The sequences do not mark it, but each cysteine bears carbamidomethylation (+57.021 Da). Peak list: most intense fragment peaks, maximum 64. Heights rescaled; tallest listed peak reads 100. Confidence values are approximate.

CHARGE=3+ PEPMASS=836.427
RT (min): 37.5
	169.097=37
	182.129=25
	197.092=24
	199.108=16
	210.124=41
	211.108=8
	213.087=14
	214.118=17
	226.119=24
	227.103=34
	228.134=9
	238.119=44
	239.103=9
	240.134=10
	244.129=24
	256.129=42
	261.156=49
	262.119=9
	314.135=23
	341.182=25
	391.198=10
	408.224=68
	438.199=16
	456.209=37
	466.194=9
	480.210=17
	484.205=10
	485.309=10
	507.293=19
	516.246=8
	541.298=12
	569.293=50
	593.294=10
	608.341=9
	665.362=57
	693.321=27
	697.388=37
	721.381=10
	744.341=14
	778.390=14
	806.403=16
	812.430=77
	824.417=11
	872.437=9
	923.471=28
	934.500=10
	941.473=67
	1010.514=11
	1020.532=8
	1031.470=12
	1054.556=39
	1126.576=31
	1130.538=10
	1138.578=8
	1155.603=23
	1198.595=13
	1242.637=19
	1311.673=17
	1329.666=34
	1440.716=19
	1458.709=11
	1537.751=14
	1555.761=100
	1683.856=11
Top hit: (ac)-VNPDKDLKPESSTLEFGTVFNK
P(correct): 0.90
Close rivals: none
Mods: acetylation on the N-terminus
Intensity explained: 75%
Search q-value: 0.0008
Protein's organism: Flavobacterium johnsoniae
Precursor neutral mass: 2506.259 Da
Residues whose order the peaks leave open: V1-N2, P3-D4, K5-L7, N21-K22
Peak assignments: 261.156 is y2+, 408.224 is y3+, 507.293 is y4+, 608.341 is y5+, 665.362 is y6+, 812.430 is y7+, 941.473 is y8+, 1054.556 is y9+, 1155.603 is y10+, 1242.637 is y11+, 1329.666 is y12+, 1458.709 is y13+, 1555.761 is y14+, 778.390 is y14++, 1683.856 is y15+, 1020.532 is y18++, 1126.576 is y20++, 256.129 is b2+, 824.417 is b7+, 244.129 is y2-NH3+, 391.198 is y3-NH3+, 923.471 is y8-H2O+, 1138.578 is y10-NH3+, 1537.751 is y14-H2O+, 238.119 is b2-H2O+, 239.103 is b2-NH3+, 693.321 is b6-H2O+, 806.403 is b7-H2O+, 934.500 is b8-H2O+, 228.134 is a2+, 199.108 is internal-PE-CO, 213.087 is internal-PD, 227.103 is internal-PE, 262.119 is internal-FN, 314.135 is internal-PES, 341.182 is internal-PDK, 456.209 is internal-PDKD, 485.309 is internal-KDLK, 569.293 is internal-PDKDL, 697.388 is internal-PDKDLK

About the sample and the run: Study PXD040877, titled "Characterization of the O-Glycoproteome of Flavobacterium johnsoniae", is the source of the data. Taxonomy: Flavobacterium johnsoniae UW101. Sample details: strain: UW101; extract: SDS-PAGE gel bands, trypsin digest. Cleaved with trypsin. These spectra were measured on Orbitrap Fusion Lumos.